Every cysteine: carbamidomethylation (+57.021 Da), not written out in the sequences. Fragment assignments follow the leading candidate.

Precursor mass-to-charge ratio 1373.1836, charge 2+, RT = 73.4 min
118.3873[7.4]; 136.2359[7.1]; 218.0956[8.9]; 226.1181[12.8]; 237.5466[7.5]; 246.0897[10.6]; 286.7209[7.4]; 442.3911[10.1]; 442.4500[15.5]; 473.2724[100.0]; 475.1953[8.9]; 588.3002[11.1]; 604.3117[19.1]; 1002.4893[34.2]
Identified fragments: 473.2724 -> y4+, 604.3117 -> y5+, 1002.4893 -> y9+, 246.0897 -> b2+, 218.0956 -> a2+, 226.1181 -> PQ internal
Likeliest peptide: NMITGAAQMDGAILVVSAPDSVMPQTK
Confidence: tentative
Measured neutral mass: 2744.353 Da

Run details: Comparative genomics of bovine digital dermatitis treponemes, human treponemes and a bovine gastrointestinal treponeme, supported by shotgun proteomics of the sequenced strains grown in routine culture. Proteomes were used to confirm expression of genes unique to bovine strains, such as the phosphate utilisation cluster and the mannuronic acid sugar pathway. Conditions of this sample: material: cell pellet. Protein cleavage by trypsin. These spectra were measured on Q Exactive.